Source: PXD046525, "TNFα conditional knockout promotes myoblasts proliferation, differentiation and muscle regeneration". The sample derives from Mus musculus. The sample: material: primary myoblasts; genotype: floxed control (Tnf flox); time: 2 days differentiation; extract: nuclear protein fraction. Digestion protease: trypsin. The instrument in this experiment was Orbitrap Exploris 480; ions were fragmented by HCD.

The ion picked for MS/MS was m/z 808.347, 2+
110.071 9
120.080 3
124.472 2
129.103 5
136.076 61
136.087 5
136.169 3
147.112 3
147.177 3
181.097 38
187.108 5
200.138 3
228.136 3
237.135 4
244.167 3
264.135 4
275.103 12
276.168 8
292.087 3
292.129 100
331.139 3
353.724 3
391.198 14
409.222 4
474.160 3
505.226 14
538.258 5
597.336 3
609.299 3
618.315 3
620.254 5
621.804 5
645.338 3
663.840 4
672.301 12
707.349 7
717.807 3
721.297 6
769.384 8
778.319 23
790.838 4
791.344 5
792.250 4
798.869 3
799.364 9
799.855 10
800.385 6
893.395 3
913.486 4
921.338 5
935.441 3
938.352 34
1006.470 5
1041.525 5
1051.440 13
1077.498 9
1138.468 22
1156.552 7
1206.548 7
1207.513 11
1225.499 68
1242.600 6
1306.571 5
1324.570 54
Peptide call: YQVSSLC(cam)GTDNEDK
Match probability: 99%
Elemental formula: C65H102N18O28S
Calculated monoisotopic mass: 1614.6832 Da
Share of listed intensity explained: 56%
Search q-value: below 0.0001
Organism: Mus musculus
Precursor neutral mass: 1614.679 Da
Order taken from the database: Y1-Q2, N11-D13
Marked peaks:
129.103	y1-H2O
136.076	imm Y
147.112	y1
187.108	int. VS
200.138	int. QV-CO
228.136	int. QV
264.135	a2
275.103	b2-NH3
292.129	b2
391.198	b3
505.226	y4
620.254	y5
717.807	y13-H2O(2+)
721.297	y6
778.319	y7
938.352	y8
1051.440	y9
1138.468	y10
1207.513	b11-H2O
1306.571	y12-H2O
1324.570	y12